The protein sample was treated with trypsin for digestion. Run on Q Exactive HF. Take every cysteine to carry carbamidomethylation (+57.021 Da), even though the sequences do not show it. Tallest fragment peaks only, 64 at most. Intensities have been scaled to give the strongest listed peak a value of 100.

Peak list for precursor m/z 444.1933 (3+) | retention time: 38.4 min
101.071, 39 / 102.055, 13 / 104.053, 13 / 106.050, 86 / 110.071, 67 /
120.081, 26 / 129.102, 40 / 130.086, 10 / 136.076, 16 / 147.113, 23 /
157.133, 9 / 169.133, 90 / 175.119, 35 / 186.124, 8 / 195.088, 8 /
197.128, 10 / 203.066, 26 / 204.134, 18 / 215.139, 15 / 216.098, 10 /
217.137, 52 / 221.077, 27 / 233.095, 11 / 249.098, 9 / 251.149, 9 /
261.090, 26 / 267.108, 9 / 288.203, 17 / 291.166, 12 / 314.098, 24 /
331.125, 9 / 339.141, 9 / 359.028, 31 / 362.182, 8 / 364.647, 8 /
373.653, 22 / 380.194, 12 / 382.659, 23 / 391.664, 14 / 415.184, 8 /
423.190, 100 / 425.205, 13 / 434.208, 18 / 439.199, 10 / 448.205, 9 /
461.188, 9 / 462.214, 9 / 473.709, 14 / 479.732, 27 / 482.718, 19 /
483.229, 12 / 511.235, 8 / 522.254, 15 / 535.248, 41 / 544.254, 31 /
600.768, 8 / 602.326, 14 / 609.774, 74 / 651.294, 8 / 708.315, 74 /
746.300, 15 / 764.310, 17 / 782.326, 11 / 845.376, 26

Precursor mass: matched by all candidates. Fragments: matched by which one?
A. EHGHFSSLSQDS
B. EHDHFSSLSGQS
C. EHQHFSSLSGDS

Best fit: A
Match counts for b and y ions: 7 for A, 2 for B and 3 for C.

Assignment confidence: 99%
Fragment annotation:
106.050: y1
110.071: imm(H)
101.071: imm(Q)
221.077: y2
120.081: imm(F)
203.066: y2-H2O
382.659: b7-H2O++
482.718: b9-H2O++
764.310: b7-H2O
391.664: b7++
102.055: a1
782.326: b7
439.199: b8-H2O++
339.141: b6-H2O++
267.108: b2
448.205: b8++
331.125: y3-H2O
249.098: b2-H2O
461.188: b4